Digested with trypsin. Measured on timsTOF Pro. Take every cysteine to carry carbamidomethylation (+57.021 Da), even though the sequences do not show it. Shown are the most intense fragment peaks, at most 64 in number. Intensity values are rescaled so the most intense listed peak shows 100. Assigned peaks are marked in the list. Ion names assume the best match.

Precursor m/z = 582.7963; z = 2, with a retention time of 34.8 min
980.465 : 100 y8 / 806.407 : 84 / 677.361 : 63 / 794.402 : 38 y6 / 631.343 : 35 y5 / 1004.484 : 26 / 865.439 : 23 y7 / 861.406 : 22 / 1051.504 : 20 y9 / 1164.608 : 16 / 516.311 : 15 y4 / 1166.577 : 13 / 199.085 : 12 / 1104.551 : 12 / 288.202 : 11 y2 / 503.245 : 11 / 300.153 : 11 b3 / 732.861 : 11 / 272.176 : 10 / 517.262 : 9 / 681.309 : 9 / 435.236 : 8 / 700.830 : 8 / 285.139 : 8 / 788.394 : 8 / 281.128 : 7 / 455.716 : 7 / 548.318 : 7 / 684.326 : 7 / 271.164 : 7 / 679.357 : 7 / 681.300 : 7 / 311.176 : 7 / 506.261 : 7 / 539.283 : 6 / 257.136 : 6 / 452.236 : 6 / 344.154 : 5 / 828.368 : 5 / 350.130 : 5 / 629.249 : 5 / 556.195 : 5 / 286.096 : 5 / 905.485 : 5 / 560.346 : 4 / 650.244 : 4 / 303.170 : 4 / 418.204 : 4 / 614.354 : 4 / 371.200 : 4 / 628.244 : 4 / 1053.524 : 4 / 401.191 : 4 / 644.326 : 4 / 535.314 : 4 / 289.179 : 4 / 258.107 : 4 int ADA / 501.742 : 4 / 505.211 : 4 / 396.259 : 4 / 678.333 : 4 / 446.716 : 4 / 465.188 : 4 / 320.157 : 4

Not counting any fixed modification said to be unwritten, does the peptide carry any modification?
No, there is none to report.

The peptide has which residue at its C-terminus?
Arginine, written R.

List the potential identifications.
{"LADAYDLDLR": "firm, 99%"}

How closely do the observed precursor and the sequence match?
Error -3.6 ppm vs. calculated m/z 582.7984.

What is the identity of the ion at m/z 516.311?
The peak at m/z 516.311 is the ion y4, which here means the last 4 residues (LDLR), charge 1+.

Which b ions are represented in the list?
b3.